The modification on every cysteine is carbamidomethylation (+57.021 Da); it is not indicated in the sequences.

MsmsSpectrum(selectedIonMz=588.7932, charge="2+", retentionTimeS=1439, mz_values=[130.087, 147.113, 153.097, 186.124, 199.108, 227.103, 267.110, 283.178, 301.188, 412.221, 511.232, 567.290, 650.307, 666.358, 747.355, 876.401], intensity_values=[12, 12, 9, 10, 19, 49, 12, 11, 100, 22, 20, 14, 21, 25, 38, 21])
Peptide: PEFHVHEPGK
ID confidence: 99%
PTMs: none
Elemental formula: C54H77N15O15
Calculated monoisotopic mass: 1175.5724 Da
Precursor mass error: -0.4 ppm
Explained intensity: 93%
Cleavages seen: 6 of 9
Organism: Mus musculus
Labelled peaks: 301.188 is y3, 227.103 is b2, 747.355 is b6, 666.358 is y6, 412.221 is y4-H2O, 876.401 is b7, 511.232 is b4, 199.108 is a2, 567.290 is y5, 267.110 is internal-HE, 147.113 is y1, 130.087 is y1-NH3, 283.178 is y3-H2O, 186.124 is y2-H2O

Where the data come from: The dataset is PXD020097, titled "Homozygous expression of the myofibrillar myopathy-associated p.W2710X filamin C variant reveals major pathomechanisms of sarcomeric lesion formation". Organism of origin: Mus musculus. Recorded for this sample: material: soleus muscle fiber sarcoplasm, laser-microdissected; extract: tryptic digest. For digestion, trypsin was used. Source instrument: Q Exactive.